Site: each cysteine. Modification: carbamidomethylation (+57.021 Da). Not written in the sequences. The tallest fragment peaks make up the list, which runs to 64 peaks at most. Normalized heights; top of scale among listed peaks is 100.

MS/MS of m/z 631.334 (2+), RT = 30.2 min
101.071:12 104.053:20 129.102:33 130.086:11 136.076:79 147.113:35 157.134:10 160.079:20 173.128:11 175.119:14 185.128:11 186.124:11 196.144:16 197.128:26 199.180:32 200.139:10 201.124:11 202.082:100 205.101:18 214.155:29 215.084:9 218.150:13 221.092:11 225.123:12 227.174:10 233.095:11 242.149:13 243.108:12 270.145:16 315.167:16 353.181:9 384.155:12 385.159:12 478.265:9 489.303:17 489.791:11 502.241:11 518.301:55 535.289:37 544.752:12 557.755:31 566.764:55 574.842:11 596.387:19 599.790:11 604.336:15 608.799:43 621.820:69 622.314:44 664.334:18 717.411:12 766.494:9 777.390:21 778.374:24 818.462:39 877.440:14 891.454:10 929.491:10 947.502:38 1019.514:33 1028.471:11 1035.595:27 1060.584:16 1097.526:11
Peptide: SNIETIDTGAIK, highly likely, 90% or SNIETIDTGIAK, less likely, 5%
PTMs: none
Intensity explained: 25%
Species: Psylliodes chrysocephalus
Residues the ladder does not order: S1-N2, T8-I11
Peaks accounted for, taking the likeliest candidate: 129.102 is y1-H2O; 130.086 is y1-NH3; 147.113 is y1; 202.082 is b2; 242.149 is int GAI; 315.167 is b3; 489.303 is y5; 604.336 is y6; 717.411 is y7; 818.462 is y8; 929.491 is y9-H2O; 947.502 is y9; 1060.584 is y10

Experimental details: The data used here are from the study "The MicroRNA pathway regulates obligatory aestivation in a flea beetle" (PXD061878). This one is from Psylliodes chrysocephalus. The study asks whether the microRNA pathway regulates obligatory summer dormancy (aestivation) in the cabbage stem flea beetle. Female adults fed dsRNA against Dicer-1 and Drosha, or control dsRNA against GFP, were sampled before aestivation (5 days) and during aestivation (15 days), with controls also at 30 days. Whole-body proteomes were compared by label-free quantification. The sample: material: whole body, adult females (pool of 4). Digestion protease: trypsin. The instrument was Q Exactive, and the fragmentation method was HCD.